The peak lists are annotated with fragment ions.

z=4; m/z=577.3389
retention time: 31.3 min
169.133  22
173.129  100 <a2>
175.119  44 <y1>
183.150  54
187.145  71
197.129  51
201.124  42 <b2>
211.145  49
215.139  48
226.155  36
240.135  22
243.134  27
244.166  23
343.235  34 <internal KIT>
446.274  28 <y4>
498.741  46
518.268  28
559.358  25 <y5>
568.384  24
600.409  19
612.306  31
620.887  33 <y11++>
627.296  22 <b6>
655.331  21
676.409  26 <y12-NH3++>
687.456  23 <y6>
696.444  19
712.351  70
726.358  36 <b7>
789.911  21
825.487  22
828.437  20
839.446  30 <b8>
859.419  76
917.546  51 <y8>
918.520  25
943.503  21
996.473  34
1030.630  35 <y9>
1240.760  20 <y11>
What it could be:
#1 SLSMHAVLVQPLLTEKITGLR	confident
Mods: none
Protein match: Large ribosomal subunit protein uL23 (rplW, A0A0K2G9I7)
Location: 2-22
Protein's organism: Nitrospira moscoviensis
Likely interfering peptide: GVVTIKELLEAGVHFGHQTNR (4+, m/z 577.07): 518.268: y4, 655.331: y5, 712.351: y6, 859.419: y7, 996.473: y8

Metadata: Sample species: Nitrospira moscoviensis. Sample details: strain: M-1; genome: NZ_CP011801.1; material: cells; medium: NOB mineral salts medium with nitrite; setting: membrane bioreactor, steady state; extract: membrane protein fraction (DDM solubilised). The enzyme used for digestion was trypsin. MS instrument: Q Exactive.